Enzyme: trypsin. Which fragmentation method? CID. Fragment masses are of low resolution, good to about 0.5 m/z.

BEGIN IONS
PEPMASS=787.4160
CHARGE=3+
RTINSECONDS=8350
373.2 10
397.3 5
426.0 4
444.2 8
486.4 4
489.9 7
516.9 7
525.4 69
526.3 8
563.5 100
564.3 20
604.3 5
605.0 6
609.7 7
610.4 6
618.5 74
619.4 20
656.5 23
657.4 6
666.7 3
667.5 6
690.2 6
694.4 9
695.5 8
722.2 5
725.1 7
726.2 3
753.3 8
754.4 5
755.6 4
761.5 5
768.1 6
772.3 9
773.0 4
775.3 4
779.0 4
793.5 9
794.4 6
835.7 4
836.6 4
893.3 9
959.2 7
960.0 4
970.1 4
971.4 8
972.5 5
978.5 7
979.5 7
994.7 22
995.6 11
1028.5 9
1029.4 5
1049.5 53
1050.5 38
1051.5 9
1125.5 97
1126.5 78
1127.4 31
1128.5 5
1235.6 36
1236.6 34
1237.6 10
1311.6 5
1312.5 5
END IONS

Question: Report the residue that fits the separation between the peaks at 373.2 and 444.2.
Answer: Delta = 71.0; match: alanine (A) (residue mass 71.0).

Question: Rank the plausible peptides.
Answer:
- [+229.1629]-TYSLVGQAWPGPLADMAPTR, confident

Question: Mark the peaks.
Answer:
373.2 → y(3)
444.2 → y(4)
486.4 → y(9)++
525.4 → b(8)++
563.5 → y(11)++
618.5 → b(9)++
656.5 → y(12)++
690.2 → y(6)
694.4 → b(4)
793.5 → b(5)
794.4 → b(5) isotope
893.3 → b(15)++
971.4 → y(9)
972.5 → y(9) isotope
978.5 → b(7)
994.7 → b(17)++
1028.5 → y(10)
1029.4 → y(10) isotope
1049.5 → b(8)
1050.5 → b(8) isotope
1125.5 → y(11)
1126.5 → y(11) isotope
1235.6 → b(9)
1236.6 → b(9) isotope
1311.6 → y(12)

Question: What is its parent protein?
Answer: Linker for activation of T-cells family member 2 (LAT2, Q9GZY6), residues 57 to 76.